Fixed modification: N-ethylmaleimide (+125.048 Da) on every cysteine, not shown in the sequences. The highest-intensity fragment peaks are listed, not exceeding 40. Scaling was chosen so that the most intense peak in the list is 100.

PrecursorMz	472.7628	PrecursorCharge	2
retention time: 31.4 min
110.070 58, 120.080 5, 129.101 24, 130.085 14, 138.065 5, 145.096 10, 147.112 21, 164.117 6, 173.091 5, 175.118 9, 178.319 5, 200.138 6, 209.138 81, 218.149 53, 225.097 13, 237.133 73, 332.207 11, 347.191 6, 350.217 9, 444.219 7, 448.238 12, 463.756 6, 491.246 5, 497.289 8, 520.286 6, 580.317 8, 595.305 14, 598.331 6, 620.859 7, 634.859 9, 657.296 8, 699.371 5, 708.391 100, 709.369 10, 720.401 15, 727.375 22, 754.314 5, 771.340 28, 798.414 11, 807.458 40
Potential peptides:
  HVLFTEAK | 99%
Modified residues: none
Chemical formula: C44H69N11O12
Calculated mass: 943.5127 Da
Explained intensity: 81%
Cleavages seen: 7 of 7
Neutral mass: 943.511 Da
Residues whose order the peaks leave open: none
What each peak is:
110.070 58 [imm H], 120.080 5 [imm F], 129.101 24 [y1-H2O+], 130.085 14 [y1-NH3+], 138.065 5 [n/a], 145.096 10 [n/a], 147.112 21 [y1+], 164.117 6 [n/a], 173.091 5 [n/a], 175.118 9 [n/a], 178.319 5 [n/a], 200.138 6 [y2-H2O+], 209.138 81 [a2+], 218.149 53 [y2+], 225.097 13 [n/a], 237.133 73 [b2+], 332.207 11 [b3-H2O+], 347.191 6 [y3+], 350.217 9 [b3+], 444.219 7 [n/a], 448.238 12 [y4+], 463.756 6 [precursor-H2O++], 491.246 5 [internal LFTE], 497.289 8 [b4+], 520.286 6 [n/a], 580.317 8 [b5-H2O+], 595.305 14 [y5+], 598.331 6 [b5+], 620.859 7 [n/a], 634.859 9 [n/a], 657.296 8 [n/a], 699.371 5 [n/a], 708.391 100 [y6+], 709.369 10 [b6-H2O+], 720.401 15 [n/a], 727.375 22 [b6+], 754.314 5 [n/a], 771.340 28 [n/a], 798.414 11 [b7+], 807.458 40 [y7+]

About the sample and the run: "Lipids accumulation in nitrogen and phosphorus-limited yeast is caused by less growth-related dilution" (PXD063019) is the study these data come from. Organisms in this study: Yarrowia lipolytica and Rhodotorula toruloides. Sample conditions: strain: IFO0880; material: cells; method: label-free data-dependent acquisition, Orbitrap Fusion Lumos. Proteolysis: trypsin. The spectra were recorded with HCD fragmentation.